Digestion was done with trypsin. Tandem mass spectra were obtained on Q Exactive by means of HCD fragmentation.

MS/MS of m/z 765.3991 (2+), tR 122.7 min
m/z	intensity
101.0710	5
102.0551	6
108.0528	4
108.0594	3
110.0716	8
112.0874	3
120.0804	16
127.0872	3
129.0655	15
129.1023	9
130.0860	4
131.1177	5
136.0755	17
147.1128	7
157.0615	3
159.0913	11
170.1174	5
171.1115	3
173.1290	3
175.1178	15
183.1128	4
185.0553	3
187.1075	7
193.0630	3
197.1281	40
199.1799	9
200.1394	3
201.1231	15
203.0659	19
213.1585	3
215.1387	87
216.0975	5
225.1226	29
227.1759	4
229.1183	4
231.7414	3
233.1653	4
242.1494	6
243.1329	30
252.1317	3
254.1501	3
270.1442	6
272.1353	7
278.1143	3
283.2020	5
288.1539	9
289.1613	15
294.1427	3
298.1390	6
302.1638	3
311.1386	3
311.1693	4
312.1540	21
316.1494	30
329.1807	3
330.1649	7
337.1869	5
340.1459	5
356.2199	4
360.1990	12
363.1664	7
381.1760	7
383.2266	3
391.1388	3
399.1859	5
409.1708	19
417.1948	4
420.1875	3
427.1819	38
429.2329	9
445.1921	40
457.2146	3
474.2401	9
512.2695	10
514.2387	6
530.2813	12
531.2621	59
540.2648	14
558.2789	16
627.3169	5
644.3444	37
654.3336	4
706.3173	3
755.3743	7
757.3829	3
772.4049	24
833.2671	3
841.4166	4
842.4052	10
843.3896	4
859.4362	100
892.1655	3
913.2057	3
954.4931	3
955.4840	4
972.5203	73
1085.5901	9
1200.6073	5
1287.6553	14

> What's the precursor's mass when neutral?
By the relation M = (m/z − 1.00728) × 2, M is 1528.784 Da.

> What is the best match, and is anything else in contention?
1. EISDILSQLGNANR 99%

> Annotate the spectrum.
175.1178 y1+
289.1613 y2+
360.1990 y3+
474.2401 y4+
531.2621 y5+
644.3444 y6+
772.4049 y7+
859.4362 y8+
972.5203 y9+
1287.6553 y12+
243.1329 b2+
330.1649 b3+
445.1921 b4+
558.2789 b5+
272.1353 y2-NH3+
457.2146 y4-NH3+
514.2387 y5-NH3+
627.3169 y6-NH3+
755.3743 y7-NH3+
841.4166 y8-H2O+
842.4052 y8-NH3+
955.4840 y9-NH3+
225.1226 b2-H2O+
312.1540 b3-H2O+
427.1819 b4-H2O+
540.2648 b5-H2O+
102.0551 a1+
215.1387 a2+
417.1948 a4+
530.2813 a5+
171.1115 int LG
173.1290 int IS-CO
183.1128 int IS-H2O
185.0553 int SD-H2O
199.1799 int IL-CO
201.1231 int IS
203.0659 int SD
216.0975 int SQ
227.1759 int IL
229.1183 int DI
242.1494 int QL
298.1390 int ISD-H2O
311.1693 int LSQ-H2O
316.1494 int ISD
329.1807 int LSQ
429.2329 int ISDI
101.0710 imm. Q
112.0874 imm. R-NH3

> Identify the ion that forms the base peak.
m/z 859.4362 is labelled y8+, which refers to the last 8 residues (SQLGNANR), charge 1+.

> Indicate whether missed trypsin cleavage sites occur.
The peptide contains none.

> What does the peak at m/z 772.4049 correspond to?
The signal at m/z 772.4049 corresponds to y7+, namely the last 7 residues (QLGNANR), charge 1+.